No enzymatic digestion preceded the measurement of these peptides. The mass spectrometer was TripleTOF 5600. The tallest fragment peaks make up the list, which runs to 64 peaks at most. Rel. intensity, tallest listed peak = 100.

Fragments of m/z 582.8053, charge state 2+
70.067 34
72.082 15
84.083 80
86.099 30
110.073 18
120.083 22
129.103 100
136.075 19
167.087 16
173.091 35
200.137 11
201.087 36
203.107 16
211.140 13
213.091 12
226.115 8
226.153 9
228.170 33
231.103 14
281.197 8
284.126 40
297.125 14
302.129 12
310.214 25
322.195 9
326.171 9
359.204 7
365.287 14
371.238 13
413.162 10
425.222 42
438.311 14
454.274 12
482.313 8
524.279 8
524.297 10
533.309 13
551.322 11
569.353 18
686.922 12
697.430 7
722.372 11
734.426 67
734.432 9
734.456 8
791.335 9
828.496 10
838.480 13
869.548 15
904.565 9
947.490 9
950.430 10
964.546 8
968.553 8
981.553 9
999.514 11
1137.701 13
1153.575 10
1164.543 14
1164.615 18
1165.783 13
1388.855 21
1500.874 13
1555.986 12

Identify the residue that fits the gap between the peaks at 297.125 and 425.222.
The spacing of 128.097 matches lysine (K), whose residue mass is 128.095.

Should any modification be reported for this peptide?
No, there is none to report.

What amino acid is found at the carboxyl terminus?
Phenylalanine, written F.

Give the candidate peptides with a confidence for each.
AETEPIVKMF 99%

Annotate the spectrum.
immonium P at 70.067; immonium V at 72.082; immonium L/I at 86.099; immonium F at 120.083; a2+ at 173.091; b2+ at 201.087; b3-H2O+ at 284.126; y2+ at 297.125; b3+ at 302.129; internal PIV at 310.214; y6-NH3++ at 359.204; b4-H2O+ at 413.162; y3+ at 425.222; y4+ at 524.297; b7-H2O+ at 722.372; y6+ at 734.426; y8-NH3+ at 947.490; b9+ at 999.514

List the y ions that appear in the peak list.
y2, y3, y4 and y6.